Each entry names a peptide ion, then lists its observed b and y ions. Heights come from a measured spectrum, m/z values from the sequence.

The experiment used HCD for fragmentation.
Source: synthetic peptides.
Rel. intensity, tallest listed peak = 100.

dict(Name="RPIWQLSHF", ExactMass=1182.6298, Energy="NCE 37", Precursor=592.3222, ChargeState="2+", peaks={166.09: (17, "y1"), 254.16: (5, "b2"), 277.17: (4, "b4++"), 303.15: (59, "y2"), 341.20: (8, "b5++"), 367.25: (15, "b3"), 390.18: (18, "y3"), 397.74: (5, "b6++"), 441.25: (4, "b7++"), 503.26: (4, "y4"), 509.78: (8, "b8++"), 553.32: (18, "b4"), 681.38: (52, "b5"), 794.47: (38, "b6"), 881.50: (100, "b7"), 1018.56: (4, "b8"), 1027.54: (4, "y8")})

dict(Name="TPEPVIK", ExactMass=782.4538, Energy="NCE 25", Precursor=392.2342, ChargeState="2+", peaks={147.11: (9, "y1"), 199.11: (10, "b2"), 260.20: (4, "y2"), 328.15: (3, "b3"), 341.71: (100, "y6++"), 456.32: (25, "y4"), 524.27: (3, "b5"), 585.36: (13, "y5"), 637.36: (2, "b6"), 682.41: (22, "y6")})

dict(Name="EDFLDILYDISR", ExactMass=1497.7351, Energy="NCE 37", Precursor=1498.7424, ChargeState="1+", peaks={175.12: (63, "y1"), 245.08: (38, "b2"), 262.15: (21, "y2"), 375.24: (100, "y3"), 490.26: (16, "y4"), 620.26: (62, "b5"), 653.33: (14, "y5"), 733.34: (17, "b6"), 766.41: (14, "y6"), 879.49: (99, "y7"), 994.52: (7, "y8"), 1107.60: (5, "y9"), 1254.67: (43, "y10")})

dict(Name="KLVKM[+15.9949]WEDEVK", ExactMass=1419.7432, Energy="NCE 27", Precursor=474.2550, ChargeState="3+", peaks={147.11: (100, "y1"), 242.19: (12, "b2"), 246.18: (79, "y2"), 341.25: (14, "b3"), 375.22: (16, "y3"), 466.26: (7, "b7++"), 469.35: (12, "b4"), 476.71: (5, "y7++"), 490.25: (28, "y4"), 523.77: (14, "b8++"), 540.76: (44, "y8++"), 588.29: (28, "b9++"), 590.29: (72, "y9++"), 619.29: (30, "y5"), 646.83: (91, "y10++"), 805.37: (42, "y6"), 952.41: (23, "y7"), 1046.53: (7, "b8"), 1080.50: (12, "y8"), 1175.58: (5, "b9")})

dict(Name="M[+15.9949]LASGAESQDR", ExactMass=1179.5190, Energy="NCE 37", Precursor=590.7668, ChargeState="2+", peaks={175.12: (27, "y1"), 261.13: (51, "b2"), 290.15: (4, "y2"), 332.16: (27, "b3"), 418.20: (3, "y3"), 505.24: (25, "y4"), 634.28: (13, "y5"), 705.32: (11, "y6"), 762.34: (35, "y7"), 763.33: (8, "b8"), 849.37: (95, "y8"), 920.41: (100, "y9"), 1033.49: (10, "y10")})

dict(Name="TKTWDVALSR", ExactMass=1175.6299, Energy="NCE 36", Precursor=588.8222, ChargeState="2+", peaks={175.12: (11, "y1"), 230.15: (37, "b2"), 262.15: (4, "y2"), 331.20: (11, "b3"), 375.24: (3, "y3"), 446.27: (13, "y4"), 538.30: (4, "y9++"), 545.34: (50, "y5"), 660.37: (36, "y6"), 846.45: (53, "y7"), 947.49: (100, "y8")})

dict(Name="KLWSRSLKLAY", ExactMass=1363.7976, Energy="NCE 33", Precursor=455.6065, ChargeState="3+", peaks={182.08: (100, "y1"), 242.19: (9, "b2"), 253.12: (42, "y2"), 336.20: (1, "b5++"), 366.20: (3, "y3"), 379.72: (6, "b6++"), 428.27: (4, "b3"), 436.26: (27, "b7++"), 469.28: (8, "y8++"), 494.30: (4, "y4"), 500.31: (16, "b8++"), 556.85: (14, "b9++"), 562.32: (73, "y9++"), 592.37: (15, "b10++"), 618.86: (68, "y10++"), 758.43: (27, "b6"), 871.51: (39, "b7"), 937.55: (6, "y8"), 999.61: (2, "b8"), 1123.63: (2, "y9")})

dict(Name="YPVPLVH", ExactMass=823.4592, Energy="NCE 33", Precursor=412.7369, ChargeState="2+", peaks={156.08: (59, "y1"), 255.15: (24, "y2"), 261.12: (21, "b2"), 331.21: (18, "y6++"), 360.19: (4, "b3"), 368.23: (4, "y3"), 465.28: (100, "y4"), 564.35: (17, "y5"), 570.33: (2, "b5"), 661.40: (10, "y6")})

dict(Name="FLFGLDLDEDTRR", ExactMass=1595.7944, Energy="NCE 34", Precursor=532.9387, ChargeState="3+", peaks={175.12: (11, "y1"), 216.64: (3, "y3++"), 261.16: (15, "b2"), 274.15: (1, "y4++"), 338.67: (10, "y5++"), 432.27: (5, "y3"), 452.73: (23, "y7++"), 510.24: (8, "y8++"), 547.29: (1, "y4"), 566.78: (6, "y9++"), 595.29: (37, "y10++"), 668.83: (100, "y11++"), 676.34: (3, "y5"), 725.37: (12, "y12++")})

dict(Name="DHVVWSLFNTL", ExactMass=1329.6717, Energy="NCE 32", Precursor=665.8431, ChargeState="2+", peaks={132.10: (15, "y1"), 233.15: (55, "y2"), 253.09: (81, "b2"), 347.19: (7, "y3"), 352.16: (100, "b3"), 419.22: (2, "b7++"), 451.23: (82, "b4"), 600.30: (10, "b10++"), 637.31: (36, "b5"), 724.34: (45, "b6"), 837.43: (43, "b7"), 984.49: (47, "b8"), 1098.54: (16, "b9")})